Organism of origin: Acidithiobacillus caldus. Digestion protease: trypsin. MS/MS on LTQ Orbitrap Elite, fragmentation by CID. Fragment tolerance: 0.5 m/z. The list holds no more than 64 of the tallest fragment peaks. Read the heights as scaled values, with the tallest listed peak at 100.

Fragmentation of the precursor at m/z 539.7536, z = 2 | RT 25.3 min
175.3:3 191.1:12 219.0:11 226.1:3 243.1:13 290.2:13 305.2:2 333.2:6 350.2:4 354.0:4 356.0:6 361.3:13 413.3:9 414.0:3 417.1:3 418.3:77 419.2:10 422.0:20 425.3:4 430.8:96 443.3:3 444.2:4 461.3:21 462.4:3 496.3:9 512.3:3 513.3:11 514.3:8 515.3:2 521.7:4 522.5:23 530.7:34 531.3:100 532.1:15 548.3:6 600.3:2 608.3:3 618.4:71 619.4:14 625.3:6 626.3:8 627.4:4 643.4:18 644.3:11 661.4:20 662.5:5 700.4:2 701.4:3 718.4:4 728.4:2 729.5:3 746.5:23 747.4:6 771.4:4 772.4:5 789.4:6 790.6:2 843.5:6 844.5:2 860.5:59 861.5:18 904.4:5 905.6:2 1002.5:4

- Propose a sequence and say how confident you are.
  SMNQSLGADR [99%]

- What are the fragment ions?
  175.3 y1; 191.1 a2; 219.0 b2; 290.2 y2; 305.2 a3; 333.2 b3; 361.3 y3; 418.3 y4; 419.2 y4 13C; 430.8 y8++; 443.3 b4-H2O; 444.2 b4-NH3; 461.3 b4; 462.4 b4 13C; 496.3 y9++; 513.3 y5-H2O; 530.7 precursor-H2O++; 548.3 b5; 600.3 y6-H2O; 618.4 y6; 619.4 y6 13C; 643.4 b6-H2O; 661.4 b6; 662.5 b6 13C; 700.4 b7-H2O; 701.4 b7-NH3; 718.4 b7; 728.4 y7-H2O; 729.5 y7-NH3; 746.5 y7; 747.4 y7 13C; 771.4 b8-H2O; 772.4 b8-NH3; 789.4 b8; 843.5 y8-NH3; 844.5 y8-NH3 13C; 860.5 y8; 861.5 y8 13C; 904.4 b9; 905.6 b9 13C